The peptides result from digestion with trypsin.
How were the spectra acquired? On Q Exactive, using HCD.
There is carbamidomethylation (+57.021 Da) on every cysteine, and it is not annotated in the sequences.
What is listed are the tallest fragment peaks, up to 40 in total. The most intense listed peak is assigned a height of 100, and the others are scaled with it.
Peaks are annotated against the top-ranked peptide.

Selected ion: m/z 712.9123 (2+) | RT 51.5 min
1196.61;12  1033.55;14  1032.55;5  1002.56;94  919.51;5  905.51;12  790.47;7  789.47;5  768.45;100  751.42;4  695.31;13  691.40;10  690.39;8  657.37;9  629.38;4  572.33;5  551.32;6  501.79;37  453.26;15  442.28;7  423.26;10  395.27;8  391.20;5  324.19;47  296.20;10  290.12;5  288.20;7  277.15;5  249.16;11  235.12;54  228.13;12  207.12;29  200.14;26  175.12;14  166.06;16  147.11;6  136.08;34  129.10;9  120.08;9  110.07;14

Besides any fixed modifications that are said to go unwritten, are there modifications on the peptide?
Affirmative: cyclisation to pyroglutamate on the N-terminus.

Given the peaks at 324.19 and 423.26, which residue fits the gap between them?
The gap comes to 99.07. The residue that fits is valine (V), residue mass 99.07.

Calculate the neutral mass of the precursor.
1423.810 Da, where the mass equals 2 times (m/z − 1.00728).

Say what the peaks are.
110.07 = imm(H) | 120.08 = imm(F) | 175.12 = y1 | 207.12 = int(PH-CO) | 235.12 = int(PH) | 288.20 = y2 | 296.20 = a3 | 324.19 = b3 | 395.27 = a4 | 423.26 = b4 | 453.26 = y7^2 | 501.79 = y8^2 | 551.32 = y9^2 | 572.33 = y4 | 629.38 = a6 | 657.37 = b6 | 751.42 = y6-NH3 | 768.45 = y6 | 905.51 = y7 | 1002.56 = y8

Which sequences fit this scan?
  (pyro)-QIVVPHPVFHLR (confidence 0.99)
Likely co-fragmented peptide: NLYNEVTFPVAR (2+), giving 228.13 = b2 | 391.20 = b3 | 442.28 = y4 | 690.39 = y6 | 1032.55 = y9